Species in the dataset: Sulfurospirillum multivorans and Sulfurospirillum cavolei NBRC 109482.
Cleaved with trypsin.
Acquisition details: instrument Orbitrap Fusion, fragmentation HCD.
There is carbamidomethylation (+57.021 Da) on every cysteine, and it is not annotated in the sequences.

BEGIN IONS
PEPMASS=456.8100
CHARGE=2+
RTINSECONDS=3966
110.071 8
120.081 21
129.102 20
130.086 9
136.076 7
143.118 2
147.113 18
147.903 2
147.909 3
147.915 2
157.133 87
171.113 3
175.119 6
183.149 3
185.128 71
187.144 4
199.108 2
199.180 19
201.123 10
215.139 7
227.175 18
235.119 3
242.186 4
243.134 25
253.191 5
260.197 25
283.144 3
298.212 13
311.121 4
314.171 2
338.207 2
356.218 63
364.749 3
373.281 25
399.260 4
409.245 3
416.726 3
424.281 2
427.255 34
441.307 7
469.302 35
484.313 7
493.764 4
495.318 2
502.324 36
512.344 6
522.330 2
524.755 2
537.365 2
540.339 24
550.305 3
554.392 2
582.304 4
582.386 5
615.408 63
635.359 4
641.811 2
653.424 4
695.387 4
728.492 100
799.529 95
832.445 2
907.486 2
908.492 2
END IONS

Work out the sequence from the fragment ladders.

The neutral mass is 911.605 Da for the 2+ precursor at m/z 456.8100.

y ladder, starting at 19.018 for water plus a proton, read from the C-terminus:
y1 147.113: +128.095 = K
y2 260.197: +113.084 = L/I
y3 373.281: +113.084 = L/I
y4 502.324: +129.043 = E
y5 615.408: +113.084 = L/I
y6 728.492: +113.084 = L/I
y7 799.529: +71.037 = A
Gap from the last y ion to MH+: 113.08 = L/I

From a start of one proton (1.007), the b ions read from the N-terminal end:
b2 185.128: +184.121 = a mass that would fit A + L/I
b3 298.212: +113.084 = L/I
b5 540.339: +242.127 = a mass that would fit E + L/I, or K + N
b6 653.424: +113.085 = L/I
Step from the last b ion to MH+ less water: 241.18 = a mass that would fit K + L/I

Sequence matched: IAIIELLK (theoretical mass 911.606 Da). The masses do not tell L from I, so that choice is not read from the ladders.

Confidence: very strong
Identified fragments: y6 728.492; y7 799.529; a2 157.133; b2 185.128; int(IIE) 356.218; y5 615.408; y4 502.324; int(IIEL) 469.302; int(AIIE) 427.255; y2 260.197; int(IE) 243.134; y3 373.281; b5 540.339; y1-H2O 129.102; int(II-CO) 199.180; int(II) 227.175; y1 147.113; b3 298.212; y1-NH3 130.086; y4-H2O 484.313; int(IE-CO) 215.139; a5 512.344; b6 653.424; y2-H2O 242.186; y6²⁺ 364.749; int(IIE-H2O) 338.207; b5-H2O 522.330